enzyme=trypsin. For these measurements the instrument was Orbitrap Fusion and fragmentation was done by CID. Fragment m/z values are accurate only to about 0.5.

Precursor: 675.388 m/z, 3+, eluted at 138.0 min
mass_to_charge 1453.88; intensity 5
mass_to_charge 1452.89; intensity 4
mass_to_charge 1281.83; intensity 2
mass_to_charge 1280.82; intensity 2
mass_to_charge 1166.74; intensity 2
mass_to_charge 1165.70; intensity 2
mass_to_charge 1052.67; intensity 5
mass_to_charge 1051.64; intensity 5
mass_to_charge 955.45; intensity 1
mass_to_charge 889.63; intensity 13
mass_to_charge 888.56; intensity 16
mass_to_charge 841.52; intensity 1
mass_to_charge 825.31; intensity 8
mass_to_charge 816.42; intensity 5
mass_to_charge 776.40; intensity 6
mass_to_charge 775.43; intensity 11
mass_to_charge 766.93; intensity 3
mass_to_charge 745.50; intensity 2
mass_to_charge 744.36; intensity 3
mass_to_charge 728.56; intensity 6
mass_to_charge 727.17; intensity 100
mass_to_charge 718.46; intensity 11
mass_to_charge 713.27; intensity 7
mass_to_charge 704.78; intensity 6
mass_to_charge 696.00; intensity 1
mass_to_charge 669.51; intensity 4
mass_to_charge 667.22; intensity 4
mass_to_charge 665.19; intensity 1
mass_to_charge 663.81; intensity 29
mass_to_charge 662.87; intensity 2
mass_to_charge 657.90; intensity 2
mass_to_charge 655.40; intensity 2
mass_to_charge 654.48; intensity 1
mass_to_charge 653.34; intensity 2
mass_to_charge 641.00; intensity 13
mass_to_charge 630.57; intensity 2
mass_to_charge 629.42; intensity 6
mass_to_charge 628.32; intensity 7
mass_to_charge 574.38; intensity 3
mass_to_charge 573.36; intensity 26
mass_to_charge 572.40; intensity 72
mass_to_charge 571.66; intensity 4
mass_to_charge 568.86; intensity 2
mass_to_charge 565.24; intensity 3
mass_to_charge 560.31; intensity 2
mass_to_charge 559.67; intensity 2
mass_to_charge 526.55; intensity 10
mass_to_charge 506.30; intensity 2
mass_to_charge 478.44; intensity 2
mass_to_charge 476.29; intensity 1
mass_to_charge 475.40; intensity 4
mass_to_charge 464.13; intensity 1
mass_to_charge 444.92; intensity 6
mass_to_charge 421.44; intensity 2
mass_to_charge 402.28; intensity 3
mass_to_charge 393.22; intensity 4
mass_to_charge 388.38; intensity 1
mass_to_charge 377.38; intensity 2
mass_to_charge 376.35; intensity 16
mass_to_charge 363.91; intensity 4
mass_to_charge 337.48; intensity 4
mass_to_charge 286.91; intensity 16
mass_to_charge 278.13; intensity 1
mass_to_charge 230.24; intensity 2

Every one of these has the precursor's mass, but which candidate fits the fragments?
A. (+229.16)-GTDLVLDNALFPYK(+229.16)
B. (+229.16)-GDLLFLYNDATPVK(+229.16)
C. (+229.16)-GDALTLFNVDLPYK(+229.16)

B, (+229.16)-GDLLFLYNDATPVK(+229.16).

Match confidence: almost certain
Peaks accounted for: 286.91 = y3²⁺, 337.48 = y4²⁺, 376.35 = y1, 377.38 = y1+i, 402.28 = b2, 475.40 = y2, 476.29 = y2+i, 478.44 = y7-H2O²⁺, 526.55 = b7²⁺, 572.40 = y3, 573.36 = y3+i, 628.32 = b4, 641.00 = b9²⁺, 669.51 = parent-H2O³⁺, 727.17 = b11²⁺, 744.36 = y5, 745.50 = y5+i, 775.43 = b5 or b12²⁺, 825.31 = b13²⁺, 888.56 = b6, 1051.64 = b7, 1165.70 = b8, 1452.89 = b11